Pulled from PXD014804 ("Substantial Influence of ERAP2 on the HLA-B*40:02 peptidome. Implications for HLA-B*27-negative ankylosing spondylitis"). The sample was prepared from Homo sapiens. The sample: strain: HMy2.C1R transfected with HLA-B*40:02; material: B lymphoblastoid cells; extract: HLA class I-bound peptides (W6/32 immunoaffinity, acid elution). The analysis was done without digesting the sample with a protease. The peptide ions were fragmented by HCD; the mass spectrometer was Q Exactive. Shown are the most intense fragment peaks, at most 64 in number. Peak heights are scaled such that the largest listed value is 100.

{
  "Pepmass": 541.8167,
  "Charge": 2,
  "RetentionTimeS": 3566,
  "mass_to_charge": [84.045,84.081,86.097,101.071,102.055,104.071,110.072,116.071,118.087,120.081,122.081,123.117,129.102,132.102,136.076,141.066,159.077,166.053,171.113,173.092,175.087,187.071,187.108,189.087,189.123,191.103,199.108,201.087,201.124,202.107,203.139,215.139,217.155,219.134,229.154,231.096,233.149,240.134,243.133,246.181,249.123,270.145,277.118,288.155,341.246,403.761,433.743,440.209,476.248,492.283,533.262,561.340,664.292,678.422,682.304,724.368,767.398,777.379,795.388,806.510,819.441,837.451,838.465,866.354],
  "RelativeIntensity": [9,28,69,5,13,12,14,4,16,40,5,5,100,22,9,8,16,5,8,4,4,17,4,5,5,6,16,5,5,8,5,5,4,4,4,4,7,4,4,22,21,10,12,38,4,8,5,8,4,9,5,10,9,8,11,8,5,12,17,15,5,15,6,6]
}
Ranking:
1. FEKATFIKV (99%)
Modifications: none
Monoisotopic mass: 1081.6172 Da
Intensity explained: 38%
Bonds covered: 6 of 8
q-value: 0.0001
Taxon: Homo sapiens
Observed mass: 1081.619 Da
Residues whose order the peaks leave open: F1-E2, T5-F6
Peaks accounted for: 84.045: imm E-H2O, 84.081: imm K-NH3, 86.097: imm L/I, 102.055: imm E, 118.087: y1, 120.081: imm F, 229.154: y2-NH3, 246.181: y2, 249.123: a2, 277.118: b2, 403.761: y7^2+, 476.248: b4, 678.422: y6, 724.368: b6, 806.510: y7, 819.441: b7-H2O, 837.451: b7